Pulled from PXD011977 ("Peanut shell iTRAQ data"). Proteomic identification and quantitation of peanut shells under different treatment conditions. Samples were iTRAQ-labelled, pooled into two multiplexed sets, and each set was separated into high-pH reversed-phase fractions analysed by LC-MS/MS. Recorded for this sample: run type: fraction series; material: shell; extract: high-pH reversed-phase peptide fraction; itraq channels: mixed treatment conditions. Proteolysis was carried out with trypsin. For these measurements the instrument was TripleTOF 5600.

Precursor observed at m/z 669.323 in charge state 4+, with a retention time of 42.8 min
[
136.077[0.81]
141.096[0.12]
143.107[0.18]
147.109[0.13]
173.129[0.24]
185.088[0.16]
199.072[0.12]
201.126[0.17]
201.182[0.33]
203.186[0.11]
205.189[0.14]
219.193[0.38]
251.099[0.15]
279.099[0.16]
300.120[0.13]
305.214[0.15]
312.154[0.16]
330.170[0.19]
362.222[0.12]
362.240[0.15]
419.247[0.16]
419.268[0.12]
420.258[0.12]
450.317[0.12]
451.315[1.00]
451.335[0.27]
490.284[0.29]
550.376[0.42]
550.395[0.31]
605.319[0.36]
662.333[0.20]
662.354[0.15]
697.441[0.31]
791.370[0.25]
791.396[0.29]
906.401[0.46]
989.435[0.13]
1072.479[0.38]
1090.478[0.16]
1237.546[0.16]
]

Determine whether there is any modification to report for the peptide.
Yes. Present: an iTRAQ 8-plex tag on the N-terminus and an iTRAQ 8-plex tag on K19.

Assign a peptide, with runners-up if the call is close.
(itraq8)-GGADGEDTTEVTVYDYFVK(itraq8) - 99%

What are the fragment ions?
136.077 imm Y, 305.214 intact tag, 362.240 b1, 419.247 b2, 451.315 y1, 490.284 b3, 550.395 y2, 605.319 b4, 662.333 b5, 697.441 y3, 791.396 b6, 906.401 b7, 989.435 b8-H2O, 1090.478 b9-H2O, 1237.546 b10